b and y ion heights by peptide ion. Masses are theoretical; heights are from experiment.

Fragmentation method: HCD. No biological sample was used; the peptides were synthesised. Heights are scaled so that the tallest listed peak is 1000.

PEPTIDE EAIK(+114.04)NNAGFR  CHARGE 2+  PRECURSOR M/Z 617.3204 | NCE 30
'175.119' '140' <y1> / '201.087' '250' <b2> / '314.171' '20' <b3> / '322.187' '50' <y2> / '379.209' '330' <y3> / '450.246' '220' <y4> / '460.738' '430' <y7^2> / '517.281' '520' <y8^2> / '552.799' '50' <y9^2> / '556.309' '60' <b4> /
'564.289' '300' <y5> / '678.332' '1000' <y6> / '920.470' '610' <y7> / '1033.554' '110' <y8>

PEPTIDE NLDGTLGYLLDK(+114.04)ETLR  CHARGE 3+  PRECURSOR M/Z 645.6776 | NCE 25
'175.119' '50' <y1> / '228.134' '280' <b2> / '288.203' '20' <y2> / '343.161' '30' <b3> / '380.719' '20' <y5^2> / '389.251' '40' <y3> / '438.233' '30' <y6^2> / '494.775' '60' <y7^2> / '501.230' '10' <b5> / '518.293' '50' <y4> /
'551.317' '50' <y8^2> / '632.848' '30' <y9^2> / '661.359' '140' <y10^2> / '717.901' '130' <y11^2> / '760.431' '50' <y5> / '768.425' '50' <y12^2> / '796.936' '270' <y13^2> / '834.399' '20' <b8> / '854.449' '1000' <y14^2> / '875.458' '190' <y6> /
'910.991' '40' <y15^2> / '947.483' '30' <b9> / '988.542' '180' <y7> / '1101.626' '110' <y8> / '1264.690' '40' <y9> / '1321.711' '80' <y10>

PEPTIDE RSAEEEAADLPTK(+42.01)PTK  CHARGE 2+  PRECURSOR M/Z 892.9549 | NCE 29
'147.113' '120' <y1> / '248.160' '120' <y2> / '345.213' '1000' <y3> / '444.220' '40' <b4> / '515.319' '110' <y4> / '573.263' '30' <b5> / '616.366' '20' <y5> / '702.305' '80' <b6> / '713.419' '310' <y6> / '826.503' '320' <y7> /
'844.380' '30' <b8> / '959.406' '820' <b9> / '1072.491' '360' <b10> / '1083.604' '40' <y10> / '1270.591' '200' <b12> / '1440.697' '350' <b13>

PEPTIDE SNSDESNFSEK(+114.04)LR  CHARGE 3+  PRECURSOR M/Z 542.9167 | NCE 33
'175.119' '150' <y1> / '202.082' '380' <b2> / '288.203' '220' <y2> / '289.114' '30' <b3> / '330.195' '10' <y4^2> / '373.711' '50' <y5^2> / '404.141' '20' <b4> / '447.246' '50' <y6^2> / '504.267' '20' <y7^2> / '530.341' '300' <y3> /
'533.184' '50' <b5> / '547.783' '40' <y8^2> / '612.304' '30' <y9^2> / '620.216' '10' <b6> / '659.383' '450' <y4> / '669.818' '20' <y10^2> / '713.334' '30' <y11^2> / '734.259' '30' <b7> / '746.416' '1000' <y5> / '893.484' '330' <y6> /
'1007.527' '140' <y7> / '1094.559' '130' <y8> / '1223.601' '20' <y9>

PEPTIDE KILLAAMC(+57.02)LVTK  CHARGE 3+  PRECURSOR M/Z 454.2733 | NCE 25
'147.113' '100' <y1> / '230.660' '10' <y4^2> / '248.160' '210' <y2> / '270.199' '20' <b5^2> / '305.718' '20' <b6^2> / '310.675' '120' <y5^2> / '347.229' '170' <y3> / '355.270' '70' <b3> / '376.196' '230' <y6^2> / '411.714' '70' <y7^2> /
'447.233' '10' <y8^2> / '451.254' '20' <b8^2> / '460.313' '270' <y4> / '468.354' '270' <b4> / '539.392' '560' <b5> / '607.854' '10' <b11^2> / '610.429' '750' <b6> / '620.344' '1000' <y5> / '741.469' '130' <b7> / '751.384' '530' <y6> /
'822.421' '190' <y7> / '893.458' '40' <y8> / '901.500' '50' <b8> / '1014.584' '40' <b9>

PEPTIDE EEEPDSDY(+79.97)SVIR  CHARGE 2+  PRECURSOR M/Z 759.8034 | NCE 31
'175.119' '130' <y1> / '259.092' '140' <b2> / '288.203' '110' <y2> / '387.271' '30' <y3> / '474.303' '40' <y4> / '566.240' '1000' <y9^2> / '717.333' '210' <y5> / '832.360' '130' <y6> / '919.392' '360' <y7> / '1034.419' '220' <y8> /
'1131.472' '710' <y9>

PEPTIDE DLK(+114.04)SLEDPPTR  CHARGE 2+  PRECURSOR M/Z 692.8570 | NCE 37
'175.119' '30' <y1> / '229.118' '10' <b2> / '373.219' '20' <y3> / '470.272' '1000' <y4> / '471.256' '190' <b3> / '585.299' '20' <y5> / '714.342' '20' <y6> / '827.426' '50' <y7> / '914.458' '150' <y8> / '915.442' '40' <b7> /
'1156.596' '10' <y9>

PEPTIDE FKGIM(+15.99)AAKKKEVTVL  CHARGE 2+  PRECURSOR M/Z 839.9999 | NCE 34
'231.170' '280' <y2> / '276.171' '1000' <b2> / '333.192' '450' <b3> / '446.276' '150' <b4> / '560.339' '140' <b10^2> / '624.860' '220' <b11^2> / '674.394' '580' <b12^2> / '688.424' '130' <y6> / '702.418' '340' <y13^2> / '724.918' '550' <b13^2> /
'735.386' '100' <b7> / '766.466' '140' <y14^2> / '774.453' '750' <b14^2> / '816.519' '130' <y7> / '863.481' '90' <b8> / '944.614' '170' <y8> / '991.576' '140' <b9> / '1015.651' '100' <y9> / '1086.688' '100' <y10> / '1248.713' '110' <b11> /
'1347.782' '170' <b12> / '1403.829' '170' <y13>

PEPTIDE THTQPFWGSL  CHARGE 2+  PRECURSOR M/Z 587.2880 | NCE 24
'132.102' '520' <y1> / '219.134' '1000' <y2> / '239.114' '160' <b2> / '276.155' '400' <y3> / '340.162' '60' <b3> / '356.674' '70' <b6^2> / '449.714' '260' <b7^2> / '462.235' '380' <y4> / '468.220' '660' <b4> / '478.225' '370' <b8^2> /
'521.741' '240' <b9^2> / '565.273' '40' <b5> / '609.303' '40' <y5> / '706.356' '520' <y6> / '712.341' '860' <b6> / '898.421' '840' <b7> / '955.442' '640' <b8> / '1042.474' '410' <b9>

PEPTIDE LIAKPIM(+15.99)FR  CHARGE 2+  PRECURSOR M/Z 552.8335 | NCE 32
'175.119' '180' <y1> / '227.175' '260' <b2> / '298.213' '60' <b3> / '322.187' '20' <y2> / '340.183' '90' <y5^2> / '404.231' '130' <y6^2> / '439.749' '40' <y7^2> / '469.223' '20' <y3> / '496.292' '70' <y8^2> / '582.307' '20' <y4> /
'679.360' '1000' <y5> / '807.455' '130' <y6> / '878.492' '440' <y7> / '991.576' '20' <y8>

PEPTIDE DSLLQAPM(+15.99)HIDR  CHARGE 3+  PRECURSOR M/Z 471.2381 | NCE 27
'175.119' '149' <y1> / '203.066' '333' <b2> / '290.146' '80' <y2> / '316.150' '333' <b3> / '344.166' '57' <y5^2> / '392.692' '862' <y6^2> / '403.230' '103' <y3> / '428.211' '736' <y7^2> / '429.234' '69' <b4> / '492.240' '391' <y8^2> /
'540.289' '184' <y4> / '548.782' '1000' <y9^2> / '605.324' '299' <y10^2> / '687.324' '46' <y5> / '784.377' '793' <y6> / '855.414' '425' <y7> / '983.473' '92' <y8>

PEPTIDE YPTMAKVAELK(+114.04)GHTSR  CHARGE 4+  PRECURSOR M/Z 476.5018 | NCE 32
'175.119' '200' <y1> / '261.123' '100' <b2> / '262.151' '110' <y2> / '279.143' '70' <y5^2> / '363.199' '190' <y3> / '400.212' '180' <y6^2> / '447.253' '80' <y11^3> / '456.754' '250' <y7^2> / '470.932' '130' <y12^3> / '500.258' '190' <y4> /
'514.612' '230' <y13^3> / '521.275' '210' <y8^2> / '548.295' '620' <y14^3> / '556.794' '660' <y9^2> / '557.279' '1000' <y5> / '580.646' '370' <y15^3> / '606.328' '360' <y10^2> / '670.376' '300' <y11^2> / '705.894' '340' <y12^2> / '771.414' '220' <y13^2> /
'799.417' '270' <y6> / '821.938' '170' <y14^2> / '912.501' '190' <y7> / '1041.544' '90' <y8> / '1112.581' '170' <y9> / '1211.649' '90' <y10>

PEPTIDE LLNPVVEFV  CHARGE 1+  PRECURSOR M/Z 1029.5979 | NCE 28
'227.175' '140' <b2> / '265.155' '120' <y2> / '341.218' '630' <b3> / '394.197' '40' <y3> / '438.271' '300' <b4> / '493.266' '60' <y4> / '537.340' '630' <b5> / '636.408' '560' <b6> / '689.387' '1000' <y6> / '765.451' '440' <b7> /
'803.430' '120' <y7> / '912.519' '240' <b8>

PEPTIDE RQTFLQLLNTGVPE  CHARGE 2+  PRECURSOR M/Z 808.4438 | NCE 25
'148.060' '20' <y1> / '245.113' '1000' <y2> / '344.182' '20' <y3> / '444.259' '20' <b7^2> / '500.801' '30' <b8^2> / '557.822' '30' <b9^2> / '608.346' '70' <b10^2> / '636.857' '80' <b11^2> / '646.367' '20' <b5> / '686.391' '50' <b12^2> /
'774.426' '30' <b6> / '887.510' '50' <b7> / '1000.594' '70' <b8> / '1114.637' '30' <b9> / '1215.684' '20' <b10> / '1272.706' '60' <b11> / '1371.774' '580' <b12>